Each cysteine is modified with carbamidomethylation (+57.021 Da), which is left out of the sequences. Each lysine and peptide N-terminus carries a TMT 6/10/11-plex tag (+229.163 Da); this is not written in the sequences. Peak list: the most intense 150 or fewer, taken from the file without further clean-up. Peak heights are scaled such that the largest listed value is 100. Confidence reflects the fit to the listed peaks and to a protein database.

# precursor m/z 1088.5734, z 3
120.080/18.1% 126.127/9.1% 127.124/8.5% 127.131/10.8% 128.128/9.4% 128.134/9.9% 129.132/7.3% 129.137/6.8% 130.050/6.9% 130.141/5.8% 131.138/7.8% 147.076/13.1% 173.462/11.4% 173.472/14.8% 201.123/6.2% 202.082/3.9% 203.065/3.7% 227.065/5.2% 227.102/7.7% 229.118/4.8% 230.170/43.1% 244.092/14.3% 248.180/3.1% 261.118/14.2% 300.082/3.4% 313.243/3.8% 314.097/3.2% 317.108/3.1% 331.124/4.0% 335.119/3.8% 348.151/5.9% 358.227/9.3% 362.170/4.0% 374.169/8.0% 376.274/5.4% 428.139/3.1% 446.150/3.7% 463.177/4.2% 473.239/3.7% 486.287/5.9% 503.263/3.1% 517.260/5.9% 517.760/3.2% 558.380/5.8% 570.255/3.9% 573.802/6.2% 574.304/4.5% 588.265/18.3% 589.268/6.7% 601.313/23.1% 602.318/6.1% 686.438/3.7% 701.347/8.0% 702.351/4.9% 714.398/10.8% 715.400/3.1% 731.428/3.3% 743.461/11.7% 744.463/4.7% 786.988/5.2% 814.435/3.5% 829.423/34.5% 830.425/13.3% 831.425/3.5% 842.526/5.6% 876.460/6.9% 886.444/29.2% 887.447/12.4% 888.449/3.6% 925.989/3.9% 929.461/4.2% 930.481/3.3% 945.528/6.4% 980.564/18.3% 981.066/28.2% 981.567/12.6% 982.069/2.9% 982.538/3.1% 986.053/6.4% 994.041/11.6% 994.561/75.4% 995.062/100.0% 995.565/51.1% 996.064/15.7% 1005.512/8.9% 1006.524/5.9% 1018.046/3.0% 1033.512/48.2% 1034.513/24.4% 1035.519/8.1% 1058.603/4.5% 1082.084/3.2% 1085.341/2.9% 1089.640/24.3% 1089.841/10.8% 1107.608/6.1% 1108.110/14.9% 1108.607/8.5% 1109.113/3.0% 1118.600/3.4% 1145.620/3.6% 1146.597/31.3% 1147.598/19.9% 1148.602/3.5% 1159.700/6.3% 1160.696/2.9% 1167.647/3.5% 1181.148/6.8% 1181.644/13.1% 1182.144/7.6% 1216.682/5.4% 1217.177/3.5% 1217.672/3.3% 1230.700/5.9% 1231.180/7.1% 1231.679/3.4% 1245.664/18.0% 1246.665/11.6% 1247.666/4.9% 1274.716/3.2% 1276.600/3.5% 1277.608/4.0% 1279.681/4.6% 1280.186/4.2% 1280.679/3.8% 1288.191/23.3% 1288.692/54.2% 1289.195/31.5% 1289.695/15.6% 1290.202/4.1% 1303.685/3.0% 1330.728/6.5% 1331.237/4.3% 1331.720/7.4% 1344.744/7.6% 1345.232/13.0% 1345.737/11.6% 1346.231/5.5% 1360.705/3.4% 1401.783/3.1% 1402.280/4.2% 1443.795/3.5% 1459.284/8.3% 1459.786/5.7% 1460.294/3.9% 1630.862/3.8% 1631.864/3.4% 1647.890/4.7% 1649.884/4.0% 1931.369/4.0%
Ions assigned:
imm F: 120.08
reporter: 126.13
reporter: 127.12
reporter: 127.13
reporter: 128.13
reporter: 128.13
reporter: 129.13
reporter: 129.14
reporter: 130.14
reporter: 131.14
y1: 147.08
int(SL): 201.12
int(SN): 202.08
int(N(+0.98)S): 203.07
int(PE): 227.10
int(DI): 229.12
cleaved tag: 230.17
y2-NH3: 244.09
y2: 261.12
int(N(+0.98)SN): 317.11
y3-NH3: 331.12
y3: 348.15
b1: 358.23
int(FVD): 362.17
int(PEF): 374.17
y4-NH3: 446.15
y4: 463.18
int(PEFV): 473.24
b2: 486.29
int(SLK): 558.38
int(PEFVD): 588.27
int(PEFVD) 13C: 589.27
b3: 601.31
b3 13C: 602.32
int(PEFVDI): 701.35
int(PEFVDI) 13C: 702.35
b4: 714.40
b4 13C: 715.40
int(KPEF): 731.43
b5: 829.42
b5 13C: 830.43
b5 13C2: 831.43
b6: 886.44
b6 13C: 887.45
b6 13C2: 888.45
b15-NH3^2+: 986.05
b15^2+: 994.56
b15^2+ 13C: 995.06
b15^2+ 13C2: 995.57
b15^2+ 13C3: 996.06
a7: 1005.51
a7 13C: 1006.52
b7: 1033.51
b7 13C: 1034.51
b7 13C2: 1035.52
b17^2+: 1107.61
b17^2+ 13C: 1108.11
b17^2+ 13C2: 1108.61
b17^2+ 13C3: 1109.11
a8: 1118.60
b8: 1146.60
b8 13C: 1147.60
b8 13C2: 1148.60
b18^2+: 1181.15
b18^2+ 13C: 1181.64
b18^2+ 13C2: 1182.14
a9: 1217.67
b9: 1245.66
b9 13C: 1246.67
b9 13C2: 1247.67
y11: 1276.60
y11 13C: 1277.61
b20-NH3^2+: 1279.68
b20-NH3^2+ 13C: 1280.19
b20-NH3^2+ 13C2: 1280.68
b20^2+: 1288.19
b20^2+ 13C: 1288.69
b20^2+ 13C2: 1289.20
b20^2+ 13C3: 1289.70
b21^2+: 1344.74
b14: 1630.86
b14 13C: 1631.86
Assignment: QQDIDGFLVGGASLKPEFVDIIN(+0.98)SNQ
Assignment confidence: confident
Precursor mass error: -4.4 ppm
Bond coverage: 19 of 25
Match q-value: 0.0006
Protein's organism: Chaetomium thermophilum
Measured neutral mass: 3262.698 Da
Stretches of unproven order: G10-L14, P16-E17, V19-D20

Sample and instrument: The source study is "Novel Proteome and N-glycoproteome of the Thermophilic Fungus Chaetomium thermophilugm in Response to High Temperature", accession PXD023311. The material is from Thermochaetoides thermophila. Recorded for this sample: strain: CGMCC 3.17990; material: mycelium; medium: CCM medium; time: 3 days growth; temperature: 30, 50 and 55 °C mixed in one TMT set; fraction: 17. The digesting enzyme was trypsin. Acquisition: HCD on Q Exactive Plus.